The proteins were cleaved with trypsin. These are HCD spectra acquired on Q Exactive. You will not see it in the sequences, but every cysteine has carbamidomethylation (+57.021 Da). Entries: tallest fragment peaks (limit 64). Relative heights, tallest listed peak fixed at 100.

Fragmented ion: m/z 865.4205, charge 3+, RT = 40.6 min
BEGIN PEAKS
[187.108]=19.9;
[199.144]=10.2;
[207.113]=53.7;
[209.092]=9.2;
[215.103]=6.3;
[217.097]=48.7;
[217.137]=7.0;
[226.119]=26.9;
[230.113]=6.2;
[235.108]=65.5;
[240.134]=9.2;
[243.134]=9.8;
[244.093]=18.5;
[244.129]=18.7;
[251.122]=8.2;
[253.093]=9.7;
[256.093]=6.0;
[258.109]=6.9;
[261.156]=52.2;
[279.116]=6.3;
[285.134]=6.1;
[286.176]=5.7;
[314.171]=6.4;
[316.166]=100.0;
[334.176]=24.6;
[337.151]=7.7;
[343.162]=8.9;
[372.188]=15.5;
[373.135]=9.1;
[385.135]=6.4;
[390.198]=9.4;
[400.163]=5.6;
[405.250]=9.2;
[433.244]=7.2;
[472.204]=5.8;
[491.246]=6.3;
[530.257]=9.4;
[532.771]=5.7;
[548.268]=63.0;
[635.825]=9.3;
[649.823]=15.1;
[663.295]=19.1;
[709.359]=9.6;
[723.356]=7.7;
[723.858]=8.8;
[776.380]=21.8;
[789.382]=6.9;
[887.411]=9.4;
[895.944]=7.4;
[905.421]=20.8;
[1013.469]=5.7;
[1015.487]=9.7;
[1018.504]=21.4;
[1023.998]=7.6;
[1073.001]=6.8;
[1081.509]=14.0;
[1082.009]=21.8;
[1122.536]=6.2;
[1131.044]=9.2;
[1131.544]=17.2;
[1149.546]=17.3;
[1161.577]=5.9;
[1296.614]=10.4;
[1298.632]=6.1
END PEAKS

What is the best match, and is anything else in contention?
FSVVDQEKIDHFMLELDGTENK - 0.99

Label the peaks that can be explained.
mz,ion
316.17,b3-H2O
235.11,b2
548.27,b5
207.11,a2
261.16,y2
217.10,b2-H2O
334.18,b3
1082.01,y18 2+ isotope
776.38,y7
1018.50,y9
905.42,y8
187.11,int(SV)
663.30,y6
244.13,y2-NH3
244.09,int(DQ)
1149.55,y10
1131.54,y10-H2O
372.19,y3-H2O
649.82,b11 2+
1081.51,y18 2+
1296.61,y11
199.14,int(VV)
243.13,int(LE)
1015.49,b17-NH3 2+
253.09,int(DH)
887.41,y8-H2O
530.26,b5-H2O
390.20,y3
1131.04,y19 2+
405.25,a4
373.14,int(DQE)
343.16,int(VDQ)
723.86,b12 2+ isotope
251.12,int(FM-CO)
723.36,b12 2+
1024.00,b17 2+
433.24,b4
258.11,int(QE)
1073.00,y18-NH3 2+
314.17,int(VVD)
491.25,y4
215.10,int(VD)
279.12,int(FM)
230.11,int(QE-CO)
1122.54,y19-NH3 2+
1298.63,b11
285.13,int(HF)
1161.58,b10
472.20,int(VDQE)
286.18,int(SVV)
400.16,int(DHF)

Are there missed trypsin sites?
Cleavage was missed after K8, for a total of 1.

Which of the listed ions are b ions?
b2, b3, b4, b5, b10, b11, b12 and b17.

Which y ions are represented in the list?
y2, y3, y4, y6, y7, y8, y9, y10, y11, y18 and y19.

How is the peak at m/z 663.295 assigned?
That peak, m/z 663.295, is y6: the last 6 residues (DGTENK), charge 1+.